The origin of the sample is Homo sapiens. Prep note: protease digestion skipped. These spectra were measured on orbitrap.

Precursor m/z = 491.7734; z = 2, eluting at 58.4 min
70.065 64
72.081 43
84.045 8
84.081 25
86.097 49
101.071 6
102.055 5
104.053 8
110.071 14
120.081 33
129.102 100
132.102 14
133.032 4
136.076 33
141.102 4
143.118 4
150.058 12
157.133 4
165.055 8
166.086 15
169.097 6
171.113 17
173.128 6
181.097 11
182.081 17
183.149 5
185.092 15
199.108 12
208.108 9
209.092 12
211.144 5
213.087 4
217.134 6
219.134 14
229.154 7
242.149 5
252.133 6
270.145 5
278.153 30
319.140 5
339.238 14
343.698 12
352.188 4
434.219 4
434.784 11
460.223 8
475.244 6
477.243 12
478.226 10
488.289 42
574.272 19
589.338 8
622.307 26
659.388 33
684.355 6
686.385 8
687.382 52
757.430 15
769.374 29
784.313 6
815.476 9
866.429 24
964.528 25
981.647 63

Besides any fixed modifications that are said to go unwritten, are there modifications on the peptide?
None.

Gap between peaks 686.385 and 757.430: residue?
The match is alanine (A): gap 71.045, residue mass 71.037.

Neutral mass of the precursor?
By the relation M = (m/z − 1.00728) × 2, M is 981.532 Da.

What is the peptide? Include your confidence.
QPAPTPLKM
ID confidence: near certain

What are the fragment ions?
y1 +M 150.058, y2 +K 278.153, y4 +PL 488.289, y5 +T 589.338, y6 +P 686.385, y6 2+ 343.698, y7 +A 757.430, b2-H2O 208.108, b2-NH3 209.092, b5-H2O 477.243, b5-NH3 478.226, b7-H2O 687.382, b8-H2O 815.476, a1 101.071, int APT-H2O 252.133, int APT 270.145, int PLK 339.238, immonium P 70.065, immonium Q-NH3 84.045, immonium K-NH3 84.081, immonium L/I 86.097, immonium M 104.053

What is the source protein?
Sterol regulatory element-binding protein 1 (SREBF1, P36956), residues 101 to 109.